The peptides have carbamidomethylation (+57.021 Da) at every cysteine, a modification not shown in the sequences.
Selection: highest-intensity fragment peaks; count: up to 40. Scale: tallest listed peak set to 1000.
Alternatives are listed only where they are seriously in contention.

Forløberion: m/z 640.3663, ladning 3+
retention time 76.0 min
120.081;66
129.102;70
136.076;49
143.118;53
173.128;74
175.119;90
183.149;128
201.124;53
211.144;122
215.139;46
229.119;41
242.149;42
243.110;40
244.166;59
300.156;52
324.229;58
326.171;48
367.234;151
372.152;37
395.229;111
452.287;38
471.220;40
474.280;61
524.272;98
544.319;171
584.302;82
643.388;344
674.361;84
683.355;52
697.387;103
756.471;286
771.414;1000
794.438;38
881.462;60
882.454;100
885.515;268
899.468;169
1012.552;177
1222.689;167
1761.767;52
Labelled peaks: 175.119 y1; 183.149 internal-LP-CO; 201.124 internal-EV-CO; 211.144 internal-LP; 229.119 internal-EV; 242.149 internal-IQ; 243.110 b3; 324.229 internal-LLP; 372.152 b4; 452.287 internal-PIIQ; 471.220 b5; 474.280 y3; 584.302 b6; 674.361 y5; 697.387 b7; 771.414 y6; 794.438 b8; 881.462 y7-H2O; 882.454 y7-NH3; 899.468 y7; 1012.552 y8; 1222.689 y10
Possible peptides: {"GGQEVLLPIIQPAELWR": 0.99}
Mods: none | Molecular formula: C89H143N23O24 | Calculated monoisotopic mass: 1918.0676 Da | Error: +4.9 ppm | Share of listed intensity explained: 57% | Bonds covered: 12 of 16 | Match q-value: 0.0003 | Neutral mass: 1918.077 Da | Order taken from the database: G1-Q3, A13-E14, L15-W16

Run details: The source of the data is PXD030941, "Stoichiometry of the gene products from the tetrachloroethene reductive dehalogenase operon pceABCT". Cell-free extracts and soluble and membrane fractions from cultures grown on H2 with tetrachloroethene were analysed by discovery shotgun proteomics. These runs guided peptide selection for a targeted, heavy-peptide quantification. The protease here was trypsin. Run on Orbitrap Exploris 480.